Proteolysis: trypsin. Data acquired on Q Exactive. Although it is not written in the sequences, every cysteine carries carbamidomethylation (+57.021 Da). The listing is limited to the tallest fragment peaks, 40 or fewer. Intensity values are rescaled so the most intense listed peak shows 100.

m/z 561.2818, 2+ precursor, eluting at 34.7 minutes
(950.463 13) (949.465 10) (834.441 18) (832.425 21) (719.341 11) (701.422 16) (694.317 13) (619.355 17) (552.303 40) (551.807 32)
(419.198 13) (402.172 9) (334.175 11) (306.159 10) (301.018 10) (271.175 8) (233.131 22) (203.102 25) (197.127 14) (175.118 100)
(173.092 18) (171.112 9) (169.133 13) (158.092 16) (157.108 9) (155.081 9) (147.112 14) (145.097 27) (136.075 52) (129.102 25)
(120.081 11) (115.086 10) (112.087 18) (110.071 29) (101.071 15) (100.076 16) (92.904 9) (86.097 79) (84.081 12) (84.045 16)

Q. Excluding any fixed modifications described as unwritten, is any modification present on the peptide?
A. No reportable modification.

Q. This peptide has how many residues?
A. The peptide has 10 residues.

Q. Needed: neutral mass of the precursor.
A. Subtract 1.00728 from the m/z and multiply the result by 2: 1120.549 Da.

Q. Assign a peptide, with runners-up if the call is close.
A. ATDSQSLLMR 99%

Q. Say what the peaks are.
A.
84.045	imm Q-NH3
86.097	imm L/I
101.071	imm Q
112.087	imm R-NH3
145.097	a2
155.081	b2-H2O
157.108	y1-H2O
158.092	y1-NH3
173.092	b2
175.118	y1
306.159	y2
619.355	y5
834.441	y7
949.465	y8

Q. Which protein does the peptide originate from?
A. Putative ABC-type transport system, ATPase and permease component (NITMOv2_4294, A0A0K2GIB1), residues 218 to 227.

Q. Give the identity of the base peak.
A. m/z 175.118 is labelled y1, which refers to the last residue (R), charge 1+.

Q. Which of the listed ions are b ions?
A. b2.

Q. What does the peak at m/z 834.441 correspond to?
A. m/z 834.441 is due to y7, that is, the last 7 residues (SQSLLMR), charge 1+.